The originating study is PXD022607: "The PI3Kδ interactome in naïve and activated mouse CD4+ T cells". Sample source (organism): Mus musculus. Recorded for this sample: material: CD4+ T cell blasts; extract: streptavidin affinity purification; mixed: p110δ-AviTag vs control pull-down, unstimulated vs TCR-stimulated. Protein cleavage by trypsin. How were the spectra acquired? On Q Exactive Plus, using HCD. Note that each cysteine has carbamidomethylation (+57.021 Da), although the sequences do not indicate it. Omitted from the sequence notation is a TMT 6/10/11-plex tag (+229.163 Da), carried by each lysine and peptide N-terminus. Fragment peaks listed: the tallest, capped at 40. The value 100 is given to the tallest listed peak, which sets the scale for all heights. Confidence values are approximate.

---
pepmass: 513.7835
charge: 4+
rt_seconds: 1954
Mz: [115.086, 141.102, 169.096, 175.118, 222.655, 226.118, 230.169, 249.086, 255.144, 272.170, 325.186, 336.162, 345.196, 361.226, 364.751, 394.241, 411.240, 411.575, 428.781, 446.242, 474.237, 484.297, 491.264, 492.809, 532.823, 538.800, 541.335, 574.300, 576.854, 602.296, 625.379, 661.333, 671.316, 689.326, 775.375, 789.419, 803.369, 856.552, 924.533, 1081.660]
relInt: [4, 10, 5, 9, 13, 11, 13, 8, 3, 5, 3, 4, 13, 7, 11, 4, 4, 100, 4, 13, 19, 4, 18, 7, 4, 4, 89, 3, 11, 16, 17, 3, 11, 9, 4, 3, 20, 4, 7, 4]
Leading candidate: DEQSNPAPQVQKPR
Confidence: 0.99
Modifications: only the fixed ones
Calculated mass: 2051.1165 Da
Precursor error: -5.7 ppm
Matched intensity: 64%
Bond coverage: 11 of 13
Precursor neutral mass: 2051.105 Da
Fragment assignments:
141.102,internal-PA-28
169.096,internal-PA
175.118,y1
226.118,internal-PQ
230.169,cleaved tag
255.144,y2-17
272.170,y2
325.186,internal-PQV
345.196,b1
361.226,y7^3
428.781,y5^2
446.242,a2
474.237,b2
484.297,y6-17^2
492.809,y6^2
532.823,y7-17^2
541.335,y7^2
574.300,a3
576.854,y8^2
602.296,b3
625.379,y9^2
661.333,a4
671.316,b4-18
689.326,b4
775.375,a5
803.369,b5
856.552,y5
1081.660,y7